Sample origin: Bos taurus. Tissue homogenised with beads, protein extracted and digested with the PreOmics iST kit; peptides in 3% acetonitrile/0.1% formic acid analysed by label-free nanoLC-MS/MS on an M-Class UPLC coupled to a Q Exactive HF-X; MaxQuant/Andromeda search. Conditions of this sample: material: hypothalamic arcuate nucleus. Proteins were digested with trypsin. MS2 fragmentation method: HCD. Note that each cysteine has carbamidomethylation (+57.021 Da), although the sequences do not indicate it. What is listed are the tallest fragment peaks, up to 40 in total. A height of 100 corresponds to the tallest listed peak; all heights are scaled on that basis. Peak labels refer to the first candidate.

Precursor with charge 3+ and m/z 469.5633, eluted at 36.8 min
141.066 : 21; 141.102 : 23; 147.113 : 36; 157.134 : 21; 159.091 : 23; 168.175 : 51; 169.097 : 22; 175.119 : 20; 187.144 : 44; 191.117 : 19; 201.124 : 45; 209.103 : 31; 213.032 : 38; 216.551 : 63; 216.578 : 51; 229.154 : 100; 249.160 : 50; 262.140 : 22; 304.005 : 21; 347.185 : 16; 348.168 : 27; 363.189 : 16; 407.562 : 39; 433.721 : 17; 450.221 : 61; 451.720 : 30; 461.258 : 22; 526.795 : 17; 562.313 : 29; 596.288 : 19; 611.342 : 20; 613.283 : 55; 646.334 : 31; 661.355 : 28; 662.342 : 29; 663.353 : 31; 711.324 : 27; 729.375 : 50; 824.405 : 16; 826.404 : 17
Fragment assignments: {"y4": 450.221, "y5": 613.283, "y1": 147.113, "b6-NH3": 646.334, "b6": 663.353, "b3-NH3": 348.168, "y2": 262.140, "y3": 363.189, "b3-H2O": 347.185}
Assignment: QVHIGQMYSTDK
Confidence: 0.99
PTMs: none | Formula: C60H95N17O20S | Monoisotopic mass: 1405.6660 Da | Error: +1.5 ppm | Explained intensity: 23% | Cleavages seen: 6 of 11 | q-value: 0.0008 | Source protein: LYR motif-containing protein 4 (LYRM4, Q0VCG0) | Protein positions: 69-80 | Protein's organism: Bos taurus | Precursor neutral mass: 1405.668 Da | Stretches of unproven order: Q1-Q6